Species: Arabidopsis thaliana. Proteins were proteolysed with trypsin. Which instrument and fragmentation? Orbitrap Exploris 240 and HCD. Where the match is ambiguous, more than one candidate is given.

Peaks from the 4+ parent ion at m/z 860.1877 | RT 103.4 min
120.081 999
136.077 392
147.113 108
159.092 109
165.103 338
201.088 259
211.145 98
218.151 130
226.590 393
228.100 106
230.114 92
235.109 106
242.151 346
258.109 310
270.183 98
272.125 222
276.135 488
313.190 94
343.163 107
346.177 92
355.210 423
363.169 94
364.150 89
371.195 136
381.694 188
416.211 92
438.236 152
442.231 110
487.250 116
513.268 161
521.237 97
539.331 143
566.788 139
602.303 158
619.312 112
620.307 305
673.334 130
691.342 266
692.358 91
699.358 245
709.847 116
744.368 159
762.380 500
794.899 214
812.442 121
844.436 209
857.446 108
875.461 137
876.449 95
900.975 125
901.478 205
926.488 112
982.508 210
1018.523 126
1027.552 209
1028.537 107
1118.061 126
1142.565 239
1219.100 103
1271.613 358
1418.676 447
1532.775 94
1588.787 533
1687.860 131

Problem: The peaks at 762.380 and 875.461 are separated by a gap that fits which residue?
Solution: Subtraction gives 113.081, which matches the residue mass of leucine or isoleucine (L/I) (113.084).

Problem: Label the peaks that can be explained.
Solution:
  147.113 y1 +K
  218.151 y2 +A
  355.210 y3 +H
  539.331 y5 +AI
  699.358 y6 +C(+57.02)
  812.442 y7 +L
  926.488 y8 +N
  1027.552 y9 +T
  1142.565 y10 +D
  1271.613 y11 +E
  1418.676 y12 +F
  709.847 y12 2+
  1588.787 y14 +GL
  794.899 y14 2+
  1687.860 y15 +V
  844.436 y15 2+
  900.975 y16 2+ +L
  982.508 y17 2+ +Y
  1118.061 y20 2+ +AEA
  276.135 b2 +FQ
  363.169 b3 +S
  521.237 b5 +SA
  620.307 b6 +V
  691.342 b7 +A
  762.380 b8 +A
  875.461 b9 +L
  602.303 b6-H2O
  673.334 b7-H2O
  744.368 b8-H2O
  857.446 b9-H2O
  201.088 int(EA)
  230.114 int(QE-CO)
  235.109 int(AY)
  242.151 int(LQ)
  258.109 int(QE)
  270.183 int(LVG)
  272.125 int(EAA)
  313.190 int(ALQ)
  343.163 int(AAEA)
  364.150 int(EAY)
  371.195 int(LQE)
  442.231 int(ALQE)
  120.081 imm F
  136.077 imm Y
  901.478 y16 2+ M+1

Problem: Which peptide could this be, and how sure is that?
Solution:
- FQSSAVAALQEAAEAYLVGLFEDTNLC(+57.02)AIHAK [0.99]